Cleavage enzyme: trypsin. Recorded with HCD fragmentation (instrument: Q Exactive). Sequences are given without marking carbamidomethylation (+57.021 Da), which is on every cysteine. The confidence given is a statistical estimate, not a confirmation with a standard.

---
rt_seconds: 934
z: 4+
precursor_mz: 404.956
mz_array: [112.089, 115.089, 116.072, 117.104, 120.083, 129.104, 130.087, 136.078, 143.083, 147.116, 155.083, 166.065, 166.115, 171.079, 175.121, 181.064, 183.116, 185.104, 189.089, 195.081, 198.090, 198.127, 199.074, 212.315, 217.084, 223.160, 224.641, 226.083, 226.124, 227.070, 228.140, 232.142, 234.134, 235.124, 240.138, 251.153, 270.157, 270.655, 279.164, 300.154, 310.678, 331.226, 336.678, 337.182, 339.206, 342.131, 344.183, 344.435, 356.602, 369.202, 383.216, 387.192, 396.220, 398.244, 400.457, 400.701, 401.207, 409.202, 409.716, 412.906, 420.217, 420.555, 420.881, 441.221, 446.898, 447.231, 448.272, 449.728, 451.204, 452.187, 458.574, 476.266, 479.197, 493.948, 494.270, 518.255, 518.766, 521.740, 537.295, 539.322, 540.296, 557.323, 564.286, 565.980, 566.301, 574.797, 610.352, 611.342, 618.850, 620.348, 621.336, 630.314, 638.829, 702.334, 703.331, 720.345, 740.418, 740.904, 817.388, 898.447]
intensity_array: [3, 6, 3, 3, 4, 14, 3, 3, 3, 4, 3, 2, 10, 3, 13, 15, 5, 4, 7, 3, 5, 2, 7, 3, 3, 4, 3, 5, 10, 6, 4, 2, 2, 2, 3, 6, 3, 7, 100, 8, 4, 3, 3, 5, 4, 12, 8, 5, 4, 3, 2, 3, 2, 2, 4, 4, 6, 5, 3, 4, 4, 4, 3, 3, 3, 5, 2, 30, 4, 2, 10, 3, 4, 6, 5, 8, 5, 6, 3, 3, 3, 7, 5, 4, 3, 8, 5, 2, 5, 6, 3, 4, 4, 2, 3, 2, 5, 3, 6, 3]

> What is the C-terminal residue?
It is arginine (R).

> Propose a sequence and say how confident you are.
{"QDPQLHPEDPERR": "99%"}

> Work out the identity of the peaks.
279.164 y4 2+; 449.728 y7 2+; 175.121 y1; 342.131 PED internal; 458.574 y11 3+; 166.115 y2 2+; 518.255 y8 2+; 344.183 y11 4+; 574.797 y9 2+; 300.154 y7 3+; 270.655 y4-NH3 2+; 557.323 y4; 251.153 LH internal; 227.070 b2-NH3; 521.740 b9-H2O 2+; 344.435 y11 4+ M+1; 226.083 b2-H2O; 564.286 b5-H2O; 339.206 PQL internal; 400.701 p-NH3 4+; 638.829 y10 2+; 630.314 y10-NH3 2+; 479.197 HPED internal; 336.678 y5 2+; 476.266 PQLH internal; 112.089 imm R-NH3; 540.296 y4-NH3; 331.226 y2; 898.447 y7; 270.157 y4-H2O 2+; 702.334 b6-NH3; 452.187 b4-NH3